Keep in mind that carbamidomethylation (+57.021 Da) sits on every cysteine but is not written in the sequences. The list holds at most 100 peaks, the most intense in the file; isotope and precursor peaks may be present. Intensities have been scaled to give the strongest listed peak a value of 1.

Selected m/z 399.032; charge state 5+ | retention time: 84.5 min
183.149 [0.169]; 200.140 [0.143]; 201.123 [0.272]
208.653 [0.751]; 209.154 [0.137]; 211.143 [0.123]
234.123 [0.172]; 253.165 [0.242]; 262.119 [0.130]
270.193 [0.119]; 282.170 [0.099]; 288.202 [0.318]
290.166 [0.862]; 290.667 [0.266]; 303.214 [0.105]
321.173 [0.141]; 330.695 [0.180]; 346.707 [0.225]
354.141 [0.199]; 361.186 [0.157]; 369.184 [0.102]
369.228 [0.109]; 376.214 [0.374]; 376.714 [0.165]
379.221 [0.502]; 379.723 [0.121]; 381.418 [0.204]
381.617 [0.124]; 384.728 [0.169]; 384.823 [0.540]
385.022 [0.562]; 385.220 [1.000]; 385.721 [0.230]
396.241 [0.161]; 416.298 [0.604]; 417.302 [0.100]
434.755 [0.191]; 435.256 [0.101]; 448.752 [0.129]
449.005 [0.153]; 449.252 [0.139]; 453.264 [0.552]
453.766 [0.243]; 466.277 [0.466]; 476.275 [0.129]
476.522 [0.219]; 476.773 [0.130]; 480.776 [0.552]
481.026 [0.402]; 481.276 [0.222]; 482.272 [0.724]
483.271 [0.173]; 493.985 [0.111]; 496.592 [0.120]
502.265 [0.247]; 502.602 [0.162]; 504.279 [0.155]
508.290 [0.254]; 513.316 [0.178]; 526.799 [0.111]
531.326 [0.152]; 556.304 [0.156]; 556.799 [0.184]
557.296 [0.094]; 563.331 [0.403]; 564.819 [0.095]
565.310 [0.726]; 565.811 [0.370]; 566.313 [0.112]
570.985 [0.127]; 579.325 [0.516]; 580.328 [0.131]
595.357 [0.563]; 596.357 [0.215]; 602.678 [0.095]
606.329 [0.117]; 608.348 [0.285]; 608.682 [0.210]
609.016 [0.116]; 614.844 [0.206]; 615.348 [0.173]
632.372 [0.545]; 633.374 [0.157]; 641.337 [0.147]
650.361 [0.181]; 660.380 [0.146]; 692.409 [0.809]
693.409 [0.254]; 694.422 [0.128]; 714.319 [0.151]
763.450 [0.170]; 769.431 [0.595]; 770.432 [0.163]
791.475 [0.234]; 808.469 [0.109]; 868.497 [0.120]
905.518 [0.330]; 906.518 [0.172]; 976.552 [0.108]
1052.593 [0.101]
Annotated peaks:
y(2)	303.214
y(3)	416.298
y(3)²⁺	208.653
y(4)	531.326
y(5)	632.372
y(6)	769.431
y(6)²⁺	385.220
y(7)	868.497
y(7)²⁺	434.755
y(8)²⁺	508.290
y(9)²⁺	565.310
y(10)²⁺	614.844
y(15)³⁺	608.348
y(16)⁵⁺	384.823
b(6)	650.361
b(7)	763.450
b(9)	976.552
y(3)-NH3²⁺	200.140
y(4)-H2O	513.316
y(6)-H2O²⁺	376.214
y(9)-H2O²⁺	556.304
y(9)-NH3²⁺	556.799
y(10)-NH3²⁺	606.329
int HTN[+0.9840]	354.141
int VNF	361.186
int IRPD	482.272
int PIRPD	579.325
int PIRPDI	692.409
y(3)²⁺ iso1	209.154
y(6)-H2O²⁺ iso1	376.714
y(16)⁵⁺ iso1	385.022
y(6)²⁺ iso1	385.721
y(3) iso1	417.302
y(7)²⁺ iso1	435.256
int IRPD iso1	483.271
y(9)-NH3²⁺ iso1	557.296
y(9)²⁺ iso1	565.811
y(9)²⁺ iso2	566.313
int PIRPD iso1	580.328
y(15)³⁺ iso1	608.682
y(15)³⁺ iso2	609.016
y(10)²⁺ iso1	615.348
y(5) iso1	633.374
int PIRPDI iso1	693.409
y(6) iso1	770.432
Proposed peptides: {"APIRPDIVNFVHTN[+0.9840]LRK": 0.99}
Modifications: deamidation on N14
Chemical formula: C90H147N27O24
Calculated monoisotopic mass: 1990.1112 Da
Explained intensity: 52%
Cleavages seen: 12 of 16
Observed mass: 1990.124 Da
Order not fixed by the main ion series: I3-D6, R16-K17

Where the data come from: Taxon: Homo sapiens. Recorded for this sample: run type: fraction series; material: cell lysate tryptic digest; method: 2D SCX-RP UHPLC-MS/MS, long gradients; fraction: SCX 500 mM salt step. The proteins underwent trypsin digestion. Precursor fragmentation: HCD.